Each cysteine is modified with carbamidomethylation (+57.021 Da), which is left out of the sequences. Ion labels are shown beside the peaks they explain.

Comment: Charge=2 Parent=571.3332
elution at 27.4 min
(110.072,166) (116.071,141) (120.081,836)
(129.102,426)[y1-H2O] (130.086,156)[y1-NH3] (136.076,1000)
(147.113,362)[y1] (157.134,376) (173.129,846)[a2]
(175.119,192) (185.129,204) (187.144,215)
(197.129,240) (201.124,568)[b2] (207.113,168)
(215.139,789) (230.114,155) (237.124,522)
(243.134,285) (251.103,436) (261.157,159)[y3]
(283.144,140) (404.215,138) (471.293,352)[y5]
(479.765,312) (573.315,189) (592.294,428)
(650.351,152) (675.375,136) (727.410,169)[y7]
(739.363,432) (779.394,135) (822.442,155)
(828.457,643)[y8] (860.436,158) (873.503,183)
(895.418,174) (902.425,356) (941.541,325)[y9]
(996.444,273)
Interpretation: SLITQQPLGGK
Probability: 0.99
PTMs: none
Bond coverage: 6 of 10
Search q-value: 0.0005
Precursor neutral mass: 1140.652 Da
Cleavage: one end was not made by the enzyme
Order taken from the database: S1-L2, P7-L8

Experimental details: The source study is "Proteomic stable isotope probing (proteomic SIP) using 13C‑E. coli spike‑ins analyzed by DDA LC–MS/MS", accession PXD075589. Sample details: organism: mouse gut microbiome with Escherichia coli spike-in; material: feces peptides spiked with E. coli peptides; treatment: 13C-labeled E. coli peptide spike-in; dose: 2 atom% 13C. Protein cleavage by trypsin. MS instrument: Orbitrap Fusion | fragmentation: HCD.